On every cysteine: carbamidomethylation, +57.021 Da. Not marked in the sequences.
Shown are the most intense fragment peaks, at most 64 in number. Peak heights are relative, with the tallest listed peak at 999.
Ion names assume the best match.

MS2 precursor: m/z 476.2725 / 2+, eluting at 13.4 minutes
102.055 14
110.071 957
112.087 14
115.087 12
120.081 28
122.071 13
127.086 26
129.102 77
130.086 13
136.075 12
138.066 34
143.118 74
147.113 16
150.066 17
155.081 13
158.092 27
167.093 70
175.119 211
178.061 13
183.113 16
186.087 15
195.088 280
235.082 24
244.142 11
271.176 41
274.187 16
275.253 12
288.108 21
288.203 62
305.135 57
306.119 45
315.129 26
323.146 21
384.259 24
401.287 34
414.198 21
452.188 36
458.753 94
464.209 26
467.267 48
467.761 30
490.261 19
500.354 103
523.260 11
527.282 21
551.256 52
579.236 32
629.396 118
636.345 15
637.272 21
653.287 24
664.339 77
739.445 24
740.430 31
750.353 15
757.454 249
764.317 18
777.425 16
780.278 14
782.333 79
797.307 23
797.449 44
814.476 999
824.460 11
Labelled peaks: {"immonium H": 110.071, "b2": 195.088, "y6": 757.454, "y1": 175.119, "b6": 664.339, "a2": 167.093, "y2": 288.203, "b5": 551.256, "p-18(2+)": 467.267, "y2-17": 271.176, "y3": 401.287, "y6-17": 740.430, "p-17(2+)": 467.761, "y1-17": 158.092, "y6-18": 739.445, "y3-17": 384.259, "b7": 777.425, "a6": 636.345, "immonium R-17": 112.087, "a5": 523.260}
Peptide: GHLDQLIR
Match confidence: 0.40
Runners-up: GHLDQLLR, probability 0.40; HGLDQLIR, probability 0.10

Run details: Sample organism: Homo sapiens. Conditions of this sample: material: right atrium biopsy; clinical group: mitral valve regurgitation; fraction: 2. enzyme=trypsin. Fragmentation: HCD; instrument: Q Exactive.